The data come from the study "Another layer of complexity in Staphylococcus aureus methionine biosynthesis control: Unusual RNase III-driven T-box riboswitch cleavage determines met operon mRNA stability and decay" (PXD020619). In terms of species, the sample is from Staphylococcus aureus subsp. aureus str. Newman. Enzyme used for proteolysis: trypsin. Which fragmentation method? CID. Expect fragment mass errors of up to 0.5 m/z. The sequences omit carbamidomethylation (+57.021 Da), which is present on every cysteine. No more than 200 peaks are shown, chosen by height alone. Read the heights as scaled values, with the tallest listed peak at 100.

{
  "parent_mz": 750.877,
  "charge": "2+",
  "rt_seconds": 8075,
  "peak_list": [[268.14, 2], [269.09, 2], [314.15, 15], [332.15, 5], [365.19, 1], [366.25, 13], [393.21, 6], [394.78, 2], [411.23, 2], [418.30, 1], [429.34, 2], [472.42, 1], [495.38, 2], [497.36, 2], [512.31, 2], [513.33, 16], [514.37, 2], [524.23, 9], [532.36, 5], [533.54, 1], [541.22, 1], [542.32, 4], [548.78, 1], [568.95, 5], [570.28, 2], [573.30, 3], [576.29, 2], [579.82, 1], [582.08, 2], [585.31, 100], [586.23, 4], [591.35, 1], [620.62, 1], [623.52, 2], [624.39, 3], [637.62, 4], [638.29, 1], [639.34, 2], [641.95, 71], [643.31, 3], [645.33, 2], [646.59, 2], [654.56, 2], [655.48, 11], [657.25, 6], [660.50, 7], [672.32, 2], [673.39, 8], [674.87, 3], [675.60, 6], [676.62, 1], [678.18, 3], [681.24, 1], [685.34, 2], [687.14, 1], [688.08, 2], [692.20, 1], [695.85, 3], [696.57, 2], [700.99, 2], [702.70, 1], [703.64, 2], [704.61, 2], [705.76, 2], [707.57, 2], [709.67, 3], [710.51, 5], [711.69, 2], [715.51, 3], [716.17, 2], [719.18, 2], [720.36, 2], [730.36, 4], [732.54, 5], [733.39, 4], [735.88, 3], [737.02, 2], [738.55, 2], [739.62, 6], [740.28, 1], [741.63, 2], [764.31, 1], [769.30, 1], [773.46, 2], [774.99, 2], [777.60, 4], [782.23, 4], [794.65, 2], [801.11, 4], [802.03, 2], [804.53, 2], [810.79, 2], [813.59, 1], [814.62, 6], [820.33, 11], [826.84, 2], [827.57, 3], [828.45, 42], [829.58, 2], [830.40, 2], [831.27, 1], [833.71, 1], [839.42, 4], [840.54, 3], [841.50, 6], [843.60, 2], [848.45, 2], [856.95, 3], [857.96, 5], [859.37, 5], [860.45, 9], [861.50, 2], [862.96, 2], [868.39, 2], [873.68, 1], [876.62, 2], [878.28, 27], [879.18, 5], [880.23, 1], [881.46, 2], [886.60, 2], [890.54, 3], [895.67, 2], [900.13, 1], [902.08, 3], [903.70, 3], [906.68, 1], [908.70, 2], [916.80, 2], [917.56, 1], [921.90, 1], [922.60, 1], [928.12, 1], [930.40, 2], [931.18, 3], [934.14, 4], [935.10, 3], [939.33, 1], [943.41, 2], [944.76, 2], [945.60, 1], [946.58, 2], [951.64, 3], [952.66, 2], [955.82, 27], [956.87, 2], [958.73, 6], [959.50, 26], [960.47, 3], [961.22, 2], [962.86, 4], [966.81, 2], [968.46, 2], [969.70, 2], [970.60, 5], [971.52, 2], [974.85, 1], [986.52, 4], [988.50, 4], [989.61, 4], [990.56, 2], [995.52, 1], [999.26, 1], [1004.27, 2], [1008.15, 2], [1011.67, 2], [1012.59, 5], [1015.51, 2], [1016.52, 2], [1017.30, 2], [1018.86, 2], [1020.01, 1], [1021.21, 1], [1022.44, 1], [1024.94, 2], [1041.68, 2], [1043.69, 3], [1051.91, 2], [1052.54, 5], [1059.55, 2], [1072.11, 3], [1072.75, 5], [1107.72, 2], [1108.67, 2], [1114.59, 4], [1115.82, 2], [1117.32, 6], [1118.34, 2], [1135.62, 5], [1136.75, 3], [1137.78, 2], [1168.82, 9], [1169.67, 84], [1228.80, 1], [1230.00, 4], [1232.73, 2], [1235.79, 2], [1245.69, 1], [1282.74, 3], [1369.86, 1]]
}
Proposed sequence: MSLPLMWEFPGGK[Label:13C(6)15N(2)] (prob. 0.99)
Modified residues: a heavy SILAC label on K13
Intensity explained: 46%
Bonds covered: 7 of 12
From protein: 8-oxo-dGTP diphosphatase (NWMN_2387, A0A0H3KAH9)
Location: 27-39
Taxon: Staphylococcus aureus
Neutral mass: 1499.739 Da
Residues whose order the peaks leave open: M1-S2, P4-L5, P10-K13
Ion assignments:
y4: 366.25
y5 +F: 513.33
y7 +WE: 828.45
y8 +M: 959.50
y10 +PL: 1169.67
y10 2+: 585.31
y11 +L: 1282.74
y11 2+: 641.95
b3 +MSL: 332.15
b5 +PL: 542.32
b6 +M: 673.39
b7 +W: 859.37
b8 +E: 988.50
b9 +F: 1135.62
y6-H2O: 624.39
b3-H2O: 314.15
b5-H2O: 524.23
b6-H2O: 655.48
b7-H2O: 841.50
y7 isotope: 829.58
b9 isotope: 1136.75